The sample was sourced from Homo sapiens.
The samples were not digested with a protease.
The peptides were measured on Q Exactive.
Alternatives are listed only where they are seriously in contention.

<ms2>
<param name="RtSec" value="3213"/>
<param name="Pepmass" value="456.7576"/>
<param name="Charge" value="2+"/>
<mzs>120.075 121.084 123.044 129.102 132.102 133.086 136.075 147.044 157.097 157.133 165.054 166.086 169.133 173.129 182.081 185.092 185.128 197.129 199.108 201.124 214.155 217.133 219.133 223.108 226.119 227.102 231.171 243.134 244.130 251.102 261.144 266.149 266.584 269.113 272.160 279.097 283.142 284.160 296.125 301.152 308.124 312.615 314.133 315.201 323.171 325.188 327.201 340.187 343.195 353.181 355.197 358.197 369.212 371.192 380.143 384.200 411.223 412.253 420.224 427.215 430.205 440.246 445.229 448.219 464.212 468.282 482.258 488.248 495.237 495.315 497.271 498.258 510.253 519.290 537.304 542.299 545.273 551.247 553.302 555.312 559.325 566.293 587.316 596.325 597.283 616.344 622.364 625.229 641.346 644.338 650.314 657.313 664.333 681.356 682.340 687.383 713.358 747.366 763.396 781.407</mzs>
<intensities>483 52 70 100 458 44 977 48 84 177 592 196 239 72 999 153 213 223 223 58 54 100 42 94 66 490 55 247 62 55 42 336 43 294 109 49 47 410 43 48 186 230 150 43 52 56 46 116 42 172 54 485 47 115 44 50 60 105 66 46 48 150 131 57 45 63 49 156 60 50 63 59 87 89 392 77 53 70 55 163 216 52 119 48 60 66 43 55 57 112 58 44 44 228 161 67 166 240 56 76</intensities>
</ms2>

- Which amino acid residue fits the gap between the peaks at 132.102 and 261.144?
  Taking the difference yields 129.042, in agreement with glutamate (E), residue mass 129.043.

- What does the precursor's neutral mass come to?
  911.501 Da, where the mass equals 2 times (m/z − 1.00728).

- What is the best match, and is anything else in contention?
  LASPVSPEL (99%)

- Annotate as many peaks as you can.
  132.102 is y1 | 157.133 is a2 | 185.128 is b2 | 243.134 is y2-H2O | 261.144 is y2 | 266.149 is internal SPV-H2O | 272.160 is b3 | 284.160 is internal SPV | 296.125 is internal SPE-H2O | 314.133 is internal SPE | 340.187 is y3-H2O | 355.197 is internal ASPV | 358.197 is y3 | 369.212 is b4 | 371.192 is internal SPVS | 427.215 is y4-H2O | 445.229 is y4 | 468.282 is b5 | 510.253 is internal PVSPE | 537.304 is b6-H2O | 555.312 is b6 | 641.346 is y6 | 763.396 is b8-H2O | 781.407 is b8

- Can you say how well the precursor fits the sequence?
  Calculated m/z: 456.7555; error: +4.7 ppm.

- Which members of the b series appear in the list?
  b2, b3, b4, b5, b6 and b8.

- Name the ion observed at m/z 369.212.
  m/z 369.212, ion b4, the first 4 residues (LASP), charge 1+.

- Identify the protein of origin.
  E3 ubiquitin-protein ligase UBR4 (UBR4, Q5T4S7), residues 176 to 184.